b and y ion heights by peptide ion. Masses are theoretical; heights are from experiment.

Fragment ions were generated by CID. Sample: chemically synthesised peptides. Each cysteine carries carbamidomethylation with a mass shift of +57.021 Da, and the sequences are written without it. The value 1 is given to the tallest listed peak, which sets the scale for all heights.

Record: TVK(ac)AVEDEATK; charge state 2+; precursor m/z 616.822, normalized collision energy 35
201.1234   0.030 b2
248.1605   0.010 y2
319.1976   0.020 y3
371.2289   0.150 b3
442.2660   0.080 b4
448.2402   0.030 y4
516.7640   1.000 y9^2+
541.3344   0.050 b5
563.2672   0.070 y5
566.2982   0.020 y10^2+
670.3770   0.020 b6
692.3098   0.200 y6
785.4039   0.020 b7
791.3781   0.230 y7
862.4153   0.450 y8
914.4465   0.010 b8
985.4836   0.020 b9
1032.5208   0.310 y9
1086.5314   0.020 b10

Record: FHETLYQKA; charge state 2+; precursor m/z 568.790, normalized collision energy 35
218.1499   0.132 y2
258.1161   0.019 b4^2+
285.1346   0.962 b2
346.2085   0.057 y3
396.1898   0.057 b6^2+
414.1772   0.358 b3
460.2191   0.019 b7^2+
495.2562   0.792 y8^2+
509.2718   0.245 y4
515.2249   0.208 b4
524.2665   0.113 b8^2+
622.3559   0.094 y5
628.3090   0.208 b5
723.4036   0.377 y6
791.3723   0.264 b6
852.4462   1.000 y7
919.4308   0.585 b7

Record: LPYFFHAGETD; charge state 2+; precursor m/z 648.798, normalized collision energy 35
211.1441   0.030 b2
235.0925   0.050 y2
374.2074   0.040 b3
403.2052   0.030 b6^2+
421.1565   0.010 y4
467.2345   0.020 b8^2+
492.1936   0.050 y5
521.2758   0.030 b4
531.7558   0.170 b9^2+
543.7300   0.080 y9^2+
582.2797   0.280 b10^2+
592.2563   1.000 y10^2+
629.2526   0.490 y6
668.3442   0.020 b5
776.3210   0.150 y7
805.4032   0.090 b6
876.4403   0.070 b7
923.3893   0.220 y8
933.4617   0.030 b8
1062.5044   0.110 b9
1086.4528   0.260 y9
1183.5055   0.060 y10

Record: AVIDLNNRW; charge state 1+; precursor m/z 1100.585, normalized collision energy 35
399.2238   0.020 b4
475.2412   0.020 y3
512.3079   0.010 b5
589.2841   0.020 y4
702.3682   1.000 y5
740.3937   0.010 b7
817.3951   0.040 y6
896.4948   0.140 b8

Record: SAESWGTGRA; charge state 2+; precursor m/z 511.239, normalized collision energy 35
159.0764   0.100 b2
246.1561   0.030 y2
288.1190   0.130 b3
303.1775   0.180 y3
324.1666   0.010 y6^2+
367.6826   0.010 y7^2+
375.1510   0.140 b4
404.2252   0.160 y4
432.2039   0.240 y8^2+
461.2467   1.000 y5
466.7147   0.540 b9^2+
467.7225   0.030 y9^2+
561.2303   0.230 b5
618.2518   0.060 b6
647.3260   0.300 y6
719.2995   0.060 b7
734.3580   0.380 y7
776.3210   0.020 b8
863.4006   0.150 y8

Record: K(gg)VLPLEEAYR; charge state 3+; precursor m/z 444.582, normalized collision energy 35
175.1190   0.160 y1
228.1525   0.020 b3^2+
269.6346   0.120 y4^2+
276.6788   0.150 b4^2+
333.2209   0.270 b5^2+
334.1559   0.240 y5^2+
338.1823   0.460 y2
342.2136   0.080 b2
390.6980   0.010 y6^2+
397.7422   0.890 b6^2+
409.2194   0.530 y3
439.2243   0.030 y7^2+
455.2976   0.170 b3
462.2635   0.340 b7^2+
495.7664   0.060 y8^2+
497.7820   0.660 b8^2+
538.2620   1.000 y4
545.3006   0.010 y9^2+
552.3504   0.310 b4
579.3137   0.050 b9^2+
665.4344   0.450 b5
667.3046   0.380 y5
780.3887   0.010 y6
794.4771   0.150 b6

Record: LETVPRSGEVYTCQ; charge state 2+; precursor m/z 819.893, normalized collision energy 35
243.1339   0.020 b2
307.1071   0.170 y2
344.1816   0.070 b3
408.1548   0.220 y3
443.2500   0.060 b4
571.2181   0.340 y4
598.7719   0.240 y10^2+
616.3195   0.010 b11^2+
648.3061   0.090 y11^2+
666.8433   0.040 b12^2+
670.2865   0.120 y5
696.4039   0.070 b6
698.8299   0.180 y12^2+
746.8586   0.190 b13^2+
763.3512   0.020 y13^2+
783.4359   0.050 b7
799.3291   0.020 y6
840.4574   0.040 b8
856.3505   0.030 y7
943.3826   0.050 y8
969.5000   0.200 b9
1068.5684   0.710 b10
1099.4836   0.020 y9
1196.5365   1.000 y10
1231.6317   0.540 b11
1295.6049   0.060 y11
1332.6794   0.300 b12
1396.6526   0.060 y12
1492.7101   0.130 b13

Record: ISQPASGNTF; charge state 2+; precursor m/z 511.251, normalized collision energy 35
166.0863   0.143 y1
267.1339   0.086 y2
329.1819   0.229 b3
426.2347   0.029 b4
438.1983   0.857 y4
497.2718   1.000 b5
525.2303   0.886 y5
584.3038   0.971 b6
596.2675   0.029 y6
641.3253   0.057 b7
693.3203   0.886 y7
755.3682   0.086 b8
856.4159   0.257 b9
908.4108   0.029 y9

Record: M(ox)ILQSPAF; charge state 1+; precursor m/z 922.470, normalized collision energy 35
334.1761   0.100 y3
374.2108   0.180 b3
421.2082   0.130 y4
502.2694   0.180 b4
549.2667   0.140 y5
589.3014   1.000 b5
662.3508   0.180 y6
686.3542   0.070 b6
757.3913   0.880 b7
775.4349   0.130 y7

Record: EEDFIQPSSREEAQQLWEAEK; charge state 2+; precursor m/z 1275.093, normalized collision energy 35
476.2351   0.060 y4
521.1878   0.010 b4
616.3013   0.050 y10^2+
634.2719   0.030 b5
662.3144   0.130 y5
762.3304   0.020 b6
775.3985   0.080 y6
823.8683   0.010 b14^2+
887.8976   0.030 b15^2+
894.4316   0.190 y15^2+
903.4570   0.060 y7
944.4396   0.020 b16^2+
958.4609   0.070 y16^2+
1015.0029   0.090 y17^2+
1031.5156   0.050 y8
1037.4792   0.020 b17^2+
1088.5371   1.000 y18^2+
1102.0005   0.020 b18^2+
1102.5527   0.160 y9
1137.5190   0.050 b19^2+
1146.0505   0.240 y19^2+
1189.5483   0.030 b10
1202.0404   0.090 b20^2+
1210.5719   0.100 y20^2+
1231.5953   0.050 y10
1318.5909   0.040 b11
1360.6379   0.030 y11
1447.6335   0.100 b12
1516.7390   0.030 y12
1518.6707   0.080 b13
1603.7711   0.020 y13
1646.7292   0.100 b14
1690.8031   0.020 y14
1774.7878   0.080 b15
1787.8558   0.300 y15
1887.8719   0.130 b16
1915.9144   0.010 y16

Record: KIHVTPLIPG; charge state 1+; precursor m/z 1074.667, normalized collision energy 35
478.3136   0.020 b4
579.3613   0.090 b5
789.4981   0.050 b7
833.4880   0.020 y8
902.5822   1.000 b8
999.6349   0.040 b9